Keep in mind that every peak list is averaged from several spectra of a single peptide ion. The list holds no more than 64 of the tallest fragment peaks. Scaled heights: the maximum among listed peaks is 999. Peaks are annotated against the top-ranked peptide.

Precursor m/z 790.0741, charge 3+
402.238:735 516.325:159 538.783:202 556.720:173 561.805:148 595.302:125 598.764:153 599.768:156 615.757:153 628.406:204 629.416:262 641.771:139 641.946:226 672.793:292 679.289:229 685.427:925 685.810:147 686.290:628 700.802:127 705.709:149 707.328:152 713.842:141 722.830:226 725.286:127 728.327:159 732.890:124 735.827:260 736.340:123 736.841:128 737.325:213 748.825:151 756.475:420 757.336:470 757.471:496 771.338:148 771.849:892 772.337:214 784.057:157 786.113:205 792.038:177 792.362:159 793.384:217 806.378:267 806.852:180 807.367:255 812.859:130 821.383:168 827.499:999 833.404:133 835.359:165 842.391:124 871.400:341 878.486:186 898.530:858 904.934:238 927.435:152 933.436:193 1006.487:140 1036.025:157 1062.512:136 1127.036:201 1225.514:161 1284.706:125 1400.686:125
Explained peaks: 402.238 [y4]; 628.406 [y6]; 685.427 [y7]; 756.475 [y8]; 827.499 [y9]; 898.530 [y10]; 686.290 [b13 2+]; 735.827 [b14 2+]; 771.338 [b15 2+]; 806.852 [b16 2+]; 842.391 [b17 2+]; 927.435 [b19 2+]; 784.057 [p-H2O 3+]; 736.340 [b14 2+ M+1]; 736.841 [b14 2+ M+2]; 807.367 [b16 2+ M+1]
Best candidate: VALGC(cam)GHDN(deam)EGLFVAAAGLLGLGR
Probability correct: 90%
Could also be: nothing close
Mods: carbamidomethylation on C5 and deamidation on N9; Share of listed intensity explained: 39%; Cleavages seen: 8 of 23; Residues whose order the peaks leave open: V1-F13, G21-R24

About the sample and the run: Sample species: Zea mays. Fragmentation by CID.